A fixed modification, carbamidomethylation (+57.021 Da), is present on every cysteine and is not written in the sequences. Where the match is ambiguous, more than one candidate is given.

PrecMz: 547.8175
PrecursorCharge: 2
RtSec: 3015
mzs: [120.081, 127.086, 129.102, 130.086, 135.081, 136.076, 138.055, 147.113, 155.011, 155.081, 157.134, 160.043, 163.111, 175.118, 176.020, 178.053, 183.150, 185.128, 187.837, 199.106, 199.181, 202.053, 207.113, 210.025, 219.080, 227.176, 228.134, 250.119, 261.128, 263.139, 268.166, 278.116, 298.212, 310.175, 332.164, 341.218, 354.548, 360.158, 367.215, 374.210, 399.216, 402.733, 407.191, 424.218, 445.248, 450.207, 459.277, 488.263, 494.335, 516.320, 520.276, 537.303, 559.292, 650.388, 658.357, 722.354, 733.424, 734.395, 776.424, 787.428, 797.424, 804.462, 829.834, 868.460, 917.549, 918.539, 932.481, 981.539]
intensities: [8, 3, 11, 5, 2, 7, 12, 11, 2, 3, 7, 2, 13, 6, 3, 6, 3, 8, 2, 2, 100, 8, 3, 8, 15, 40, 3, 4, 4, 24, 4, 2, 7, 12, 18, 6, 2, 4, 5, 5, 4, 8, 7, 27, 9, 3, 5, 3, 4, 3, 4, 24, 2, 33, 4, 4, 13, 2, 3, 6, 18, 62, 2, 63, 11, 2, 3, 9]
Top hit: LLAM[Oxidation]LLNYK
Assignment confidence: confident, 99%
Alternative assignments: none
Molecular formula: C51H87N11O13S
Share of listed intensity explained: 77%
Observed mass: 1093.620 Da
Residues the ladder does not order: none
Marked peaks: 129.102 y1-H2O | 130.086 y1-NH3 | 136.076 Imm-Y | 147.113 y1 | 157.134 internal LA-CO | 185.128 internal LA | 199.181 a2 | 219.080 internal AM[Oxidation] | 227.176 b2 | 228.134 internal LN | 250.119 internal NY-CO | 261.128 internal M[Oxidation]L | 278.116 internal NY | 298.212 b3 | 310.175 y2 | 332.164 internal LAM[Oxidation] | 341.218 internal LLN | 367.215 y6-CH4SO++ | 374.210 internal M[Oxidation]LL | 399.216 y6++ | 407.191 y3-NH3 | 424.218 y3 | 445.248 b4 | 494.335 b5-CH4SO | 520.276 y4-NH3 | 537.303 y4 | 650.388 y5 | 733.424 y6-CH4SO | 797.424 y6 | 804.462 y7-CH4SO | 868.460 y7 | 917.549 y8-CH4SO | 981.539 y8

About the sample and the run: Protease used: trypsin. Precursors were fragmented using HCD; instrument: Q Exactive.